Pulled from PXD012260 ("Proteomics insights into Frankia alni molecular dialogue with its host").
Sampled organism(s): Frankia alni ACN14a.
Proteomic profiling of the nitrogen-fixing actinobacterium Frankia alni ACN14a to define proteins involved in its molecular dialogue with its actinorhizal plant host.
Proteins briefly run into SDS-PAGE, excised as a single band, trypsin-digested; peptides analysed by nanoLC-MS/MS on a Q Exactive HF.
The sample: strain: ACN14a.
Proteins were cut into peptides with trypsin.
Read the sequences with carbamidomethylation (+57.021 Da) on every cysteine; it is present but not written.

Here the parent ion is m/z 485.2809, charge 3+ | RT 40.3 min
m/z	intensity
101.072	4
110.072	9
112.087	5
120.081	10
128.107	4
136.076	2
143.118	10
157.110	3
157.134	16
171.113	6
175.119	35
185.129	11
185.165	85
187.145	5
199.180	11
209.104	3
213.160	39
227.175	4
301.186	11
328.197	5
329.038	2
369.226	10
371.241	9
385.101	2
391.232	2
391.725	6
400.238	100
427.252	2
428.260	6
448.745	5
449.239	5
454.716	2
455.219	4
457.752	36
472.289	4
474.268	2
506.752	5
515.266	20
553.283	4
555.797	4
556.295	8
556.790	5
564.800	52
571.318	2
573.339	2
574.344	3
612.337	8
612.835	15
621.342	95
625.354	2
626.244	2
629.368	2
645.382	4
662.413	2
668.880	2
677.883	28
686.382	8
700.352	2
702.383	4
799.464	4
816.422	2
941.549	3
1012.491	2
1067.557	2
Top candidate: VLIVDDHALFRR
Probability correct: 99%
Modified residues: none
Elemental formula: C66H108N20O17
Calculated monoisotopic mass: 1452.8201 Da
Precursor mass error: +0.5 ppm
Intensity explained: 80%
Bonds covered: 8 of 11
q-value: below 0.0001
Species: Frankia alni
Order not fixed by the main ion series: A8-R11
Peak labels:
- imm H, 110.072
- imm R-NH3, 112.087
- imm F, 120.081
- y1-H2O, 157.110
- int AL-CO, 157.134
- y1, 175.119
- int AL, 185.129
- a2, 185.165
- int LI-CO, 199.180
- int HA, 209.104
- b2, 213.160
- int LI, 227.175
- y6-NH3++, 391.725
- y6++, 400.238
- y7-H2O++, 448.745
- y7-NH3++, 449.239
- y7++, 457.752
- y8-NH3++, 506.752
- y8++, 515.266
- y9-H2O++, 555.797
- y9++, 564.800
- y4-NH3, 574.344
- y10-H2O++, 612.337
- y10++, 621.342
- y5-NH3, 645.382
- y5, 662.413
- y11-H2O++, 668.880
- y11++, 677.883
- y6, 799.464
- y8-NH3, 1012.491